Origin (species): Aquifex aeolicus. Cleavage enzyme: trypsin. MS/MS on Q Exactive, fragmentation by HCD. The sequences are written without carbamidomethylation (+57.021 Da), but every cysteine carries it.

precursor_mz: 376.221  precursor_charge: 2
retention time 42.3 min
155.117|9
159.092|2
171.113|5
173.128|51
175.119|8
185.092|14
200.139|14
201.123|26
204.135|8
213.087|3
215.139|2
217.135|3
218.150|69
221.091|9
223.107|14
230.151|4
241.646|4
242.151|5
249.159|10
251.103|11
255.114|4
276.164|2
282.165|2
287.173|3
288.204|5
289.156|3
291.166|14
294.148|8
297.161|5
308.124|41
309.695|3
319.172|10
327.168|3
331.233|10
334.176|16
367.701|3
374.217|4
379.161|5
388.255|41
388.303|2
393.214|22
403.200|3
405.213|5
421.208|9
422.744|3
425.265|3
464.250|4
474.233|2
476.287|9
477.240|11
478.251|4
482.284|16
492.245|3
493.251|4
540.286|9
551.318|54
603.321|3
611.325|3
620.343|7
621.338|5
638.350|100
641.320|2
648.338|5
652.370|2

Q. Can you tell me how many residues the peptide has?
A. Its length is 7 residues.

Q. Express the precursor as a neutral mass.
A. That works out to 750.427 Da: (m/z − 1.00728) × 2.

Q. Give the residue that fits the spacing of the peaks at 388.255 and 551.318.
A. Measured gap 163.063 versus residue mass 163.063: a match to tyrosine (Y).

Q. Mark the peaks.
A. 171.113 -> internal-GI | 173.128 -> a2 | 200.139 -> y2-H2O | 201.123 -> b2 | 218.150 -> y2 | 221.091 -> internal-YG | 223.107 -> internal-SY-CO | 242.151 -> internal-GIA | 251.103 -> internal-SY | 276.164 -> y5 2+ | 308.124 -> internal-SYG | 331.233 -> y3 | 334.176 -> internal-YGI | 388.255 -> y4 | 393.214 -> a4 | 403.200 -> b4-H2O | 405.213 -> internal-YGIA | 421.208 -> b4 | 551.318 -> y5 | 620.343 -> y6-H2O | 638.350 -> y6

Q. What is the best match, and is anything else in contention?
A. LSYGIAK - confident

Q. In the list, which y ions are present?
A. y2, y3, y4, y5 and y6.

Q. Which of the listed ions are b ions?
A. b2 and b4.

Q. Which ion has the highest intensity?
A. The identity of the m/z 638.350 peak is y6: the last 6 residues (SYGIAK), charge 1+.

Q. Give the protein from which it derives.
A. Phosphoenolpyruvate synthase (ppsA, O67899), residues 617 to 623.